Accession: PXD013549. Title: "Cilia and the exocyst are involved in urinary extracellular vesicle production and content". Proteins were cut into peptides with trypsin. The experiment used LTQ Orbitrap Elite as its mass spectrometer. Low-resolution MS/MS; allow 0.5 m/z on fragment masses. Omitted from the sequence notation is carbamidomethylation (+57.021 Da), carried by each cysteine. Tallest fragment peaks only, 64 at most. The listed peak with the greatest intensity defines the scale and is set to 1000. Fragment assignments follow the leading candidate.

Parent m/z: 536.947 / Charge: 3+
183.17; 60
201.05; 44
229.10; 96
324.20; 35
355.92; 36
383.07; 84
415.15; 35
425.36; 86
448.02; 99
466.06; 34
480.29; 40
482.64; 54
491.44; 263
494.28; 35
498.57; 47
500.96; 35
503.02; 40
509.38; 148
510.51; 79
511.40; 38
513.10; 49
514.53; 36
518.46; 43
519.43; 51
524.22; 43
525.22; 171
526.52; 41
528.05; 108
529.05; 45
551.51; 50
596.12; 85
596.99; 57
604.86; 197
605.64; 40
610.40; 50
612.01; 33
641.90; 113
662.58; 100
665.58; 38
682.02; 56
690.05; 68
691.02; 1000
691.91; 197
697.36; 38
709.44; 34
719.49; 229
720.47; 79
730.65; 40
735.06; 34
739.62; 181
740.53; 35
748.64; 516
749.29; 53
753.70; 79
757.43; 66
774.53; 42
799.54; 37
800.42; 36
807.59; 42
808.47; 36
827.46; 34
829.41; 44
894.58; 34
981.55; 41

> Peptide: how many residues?
It has 15 residues.

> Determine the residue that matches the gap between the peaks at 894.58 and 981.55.
Taking the difference yields 86.97, in agreement with serine (S), residue mass 87.03.

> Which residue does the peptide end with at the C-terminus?
Lysine [K].

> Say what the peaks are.
229.10 = b2; 383.07 = b4-H2O; 448.02 = y8++; 491.44 = y9++; 596.12 = y11-H2O++; 604.86 = y11++; 662.58 = y12++; 691.02 = y13++; 739.62 = y14-H2O++; 748.64 = y14++; 807.59 = y7; 894.58 = y8; 981.55 = y9

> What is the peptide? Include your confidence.
LDGDQVSSPHDVLVK
Estimated probability: 99%

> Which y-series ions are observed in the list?
y7, y8, y9, y11, y12, y13 and y14.

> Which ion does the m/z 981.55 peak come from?
That peak, m/z 981.55, is y9: the last 9 residues (SSPHDVLVK), charge 1+.